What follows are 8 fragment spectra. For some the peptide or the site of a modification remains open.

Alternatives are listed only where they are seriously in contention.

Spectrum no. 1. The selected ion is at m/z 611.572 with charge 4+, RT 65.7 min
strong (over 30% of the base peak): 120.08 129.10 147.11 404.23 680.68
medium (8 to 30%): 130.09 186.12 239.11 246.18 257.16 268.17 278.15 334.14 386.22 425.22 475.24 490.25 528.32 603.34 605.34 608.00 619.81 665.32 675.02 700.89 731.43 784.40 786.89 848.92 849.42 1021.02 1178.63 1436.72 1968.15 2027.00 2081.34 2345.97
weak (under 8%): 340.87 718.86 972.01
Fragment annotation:
  129.10 y1-H2O
  147.11 y1
  404.23 b4
  680.68 y18³⁺
  120.08 b3-H2O²⁺
  130.09 y1-NH3
  186.12 internal-GK
  246.18 y2
  257.16 b3
  603.34 y5
  386.22 b4-H2O
  268.17 internal-PGL
  490.25 y4
  786.89 y13²⁺
  605.34 internal-PGLLSH
  731.43 y6
  972.01 y17²⁺
Peptide: AGKFPGLLSHQESMTQKIDEVK
Confidence: fairly high

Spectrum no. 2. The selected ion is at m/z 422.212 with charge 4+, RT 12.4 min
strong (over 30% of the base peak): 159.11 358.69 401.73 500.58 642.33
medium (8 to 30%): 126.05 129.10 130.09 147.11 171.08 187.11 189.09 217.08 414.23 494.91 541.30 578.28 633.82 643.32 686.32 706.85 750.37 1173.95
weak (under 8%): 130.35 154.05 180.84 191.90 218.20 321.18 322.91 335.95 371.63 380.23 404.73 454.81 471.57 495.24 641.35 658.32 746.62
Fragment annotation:
  159.11 a2
  500.58 y14³⁺
  642.33 y12²⁺
  129.10 y1-H2O
  189.09 internal-SE-CO
  217.08 internal-SE
  187.11 b2
  541.30 y10²⁺
  706.85 y13²⁺
  750.37 y14²⁺
  633.82 y12-NH3²⁺
  147.11 y1
  130.09 y1-NH3
  641.35 y5
  471.57 y13³⁺
  321.18 y5²⁺
  495.24 internal-HRNS
Peptide: SVSESDRAAAAHRNSK
Confidence: fairly high

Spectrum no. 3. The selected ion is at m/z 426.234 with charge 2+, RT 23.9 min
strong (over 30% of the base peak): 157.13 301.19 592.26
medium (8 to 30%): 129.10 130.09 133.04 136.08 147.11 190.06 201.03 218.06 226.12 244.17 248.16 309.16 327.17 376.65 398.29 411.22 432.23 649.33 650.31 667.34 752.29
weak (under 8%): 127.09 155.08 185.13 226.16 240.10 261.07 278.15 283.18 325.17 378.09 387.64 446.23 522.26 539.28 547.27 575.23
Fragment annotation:
  157.13 a2
  147.11 y1
  129.10 y1-H2O
  650.31 y5-NH3
  667.34 y5
  130.09 y1-NH3
  136.08 immonium Y
  411.22 y3
  649.33 y5-H2O
  248.16 y2
  185.13 b2
  539.28 y4
  522.26 y4-NH3
  325.17 y5-H2O²⁺
Peptide: ALQQYTK
Confidence: fairly high

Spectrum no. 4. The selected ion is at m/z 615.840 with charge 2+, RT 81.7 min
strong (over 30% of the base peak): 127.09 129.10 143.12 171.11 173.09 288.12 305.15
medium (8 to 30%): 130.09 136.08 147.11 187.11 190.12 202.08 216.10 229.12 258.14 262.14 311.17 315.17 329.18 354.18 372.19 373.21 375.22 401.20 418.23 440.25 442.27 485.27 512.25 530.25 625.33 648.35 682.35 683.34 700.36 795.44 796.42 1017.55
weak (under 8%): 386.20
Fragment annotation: -
Peptide: unassigned

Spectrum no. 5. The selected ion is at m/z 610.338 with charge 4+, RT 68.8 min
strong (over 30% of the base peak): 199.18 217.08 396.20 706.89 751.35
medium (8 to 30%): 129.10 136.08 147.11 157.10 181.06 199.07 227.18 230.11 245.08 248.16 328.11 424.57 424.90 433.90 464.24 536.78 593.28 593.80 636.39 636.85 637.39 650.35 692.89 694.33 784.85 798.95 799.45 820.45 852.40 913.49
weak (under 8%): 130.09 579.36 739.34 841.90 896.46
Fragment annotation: -
Peptide: not identified

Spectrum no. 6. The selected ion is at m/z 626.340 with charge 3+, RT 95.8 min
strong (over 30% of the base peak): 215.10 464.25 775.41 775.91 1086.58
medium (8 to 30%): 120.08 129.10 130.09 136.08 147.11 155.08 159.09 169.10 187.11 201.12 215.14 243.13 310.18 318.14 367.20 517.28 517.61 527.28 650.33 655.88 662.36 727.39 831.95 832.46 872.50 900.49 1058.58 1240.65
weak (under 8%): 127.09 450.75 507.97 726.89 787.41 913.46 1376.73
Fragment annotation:
  775.91 y12²⁺ isotope
  775.41 y12²⁺
  464.25 y4
  215.10 b2
  136.08 immonium Y
  662.36 y10²⁺
  129.10 y1-H2O
  147.11 y1
  187.11 a2
  517.61 y12³⁺ isotope
  159.09 immonium W
  130.09 y1-NH3
  650.33 y5
  727.39 y11²⁺ isotope
  310.18 y2
  517.28 y12³⁺
  155.08 internal-PG
  318.14 internal-PGY
  367.20 y3
  726.89 y11²⁺
  127.09 internal-PG-CO
  787.41 internal-PEYRLQ
Peptide: VDIPEYRLQIWPGYK
Confidence: high

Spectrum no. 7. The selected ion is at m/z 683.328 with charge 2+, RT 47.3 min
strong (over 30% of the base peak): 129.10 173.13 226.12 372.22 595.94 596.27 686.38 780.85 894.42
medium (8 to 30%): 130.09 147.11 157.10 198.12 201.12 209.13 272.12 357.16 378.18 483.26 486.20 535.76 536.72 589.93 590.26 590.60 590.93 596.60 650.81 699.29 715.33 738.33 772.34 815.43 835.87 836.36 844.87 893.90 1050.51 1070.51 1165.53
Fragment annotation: -
Peptide: unidentified

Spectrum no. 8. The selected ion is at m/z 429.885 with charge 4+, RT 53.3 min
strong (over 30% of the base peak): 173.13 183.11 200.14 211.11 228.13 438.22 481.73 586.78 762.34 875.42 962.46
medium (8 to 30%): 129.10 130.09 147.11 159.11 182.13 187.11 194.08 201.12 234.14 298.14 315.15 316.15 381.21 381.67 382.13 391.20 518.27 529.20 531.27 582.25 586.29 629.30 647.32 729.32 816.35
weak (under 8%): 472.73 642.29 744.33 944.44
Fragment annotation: -
Peptide: no confident match

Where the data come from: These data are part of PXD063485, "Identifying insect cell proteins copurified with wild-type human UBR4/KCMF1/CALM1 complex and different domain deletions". Sample from Trichoplusia ni. Proteolysis: trypsin. Fragmentation: HCD; instrument: Orbitrap Exploris 480.